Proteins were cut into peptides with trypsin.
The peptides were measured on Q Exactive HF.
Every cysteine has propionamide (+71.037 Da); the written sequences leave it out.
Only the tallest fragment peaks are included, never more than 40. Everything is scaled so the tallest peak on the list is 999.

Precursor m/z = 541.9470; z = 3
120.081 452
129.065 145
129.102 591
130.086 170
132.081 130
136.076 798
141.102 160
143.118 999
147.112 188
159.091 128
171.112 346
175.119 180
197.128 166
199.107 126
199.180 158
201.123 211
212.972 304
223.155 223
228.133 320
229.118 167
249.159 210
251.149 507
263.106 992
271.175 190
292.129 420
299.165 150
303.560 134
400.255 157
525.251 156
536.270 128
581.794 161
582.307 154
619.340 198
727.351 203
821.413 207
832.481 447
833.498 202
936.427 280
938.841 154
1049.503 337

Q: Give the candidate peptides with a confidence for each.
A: GLGAYIIDSDHLGHR, 0.99

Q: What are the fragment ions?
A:
ion	m/z
a2+	143.118
immonium Y	136.076
int GAY	292.129
b2+	171.112
y9+	1049.503
b3+	228.133
y8+	936.427
y7+	821.413
y13++	727.351
y5+	619.340
y1+	175.119
y10++	581.794
y9++	525.251
parent-NH3+++	536.270

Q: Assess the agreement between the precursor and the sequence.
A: Theoretical m/z 541.9461; mass error +1.6 ppm.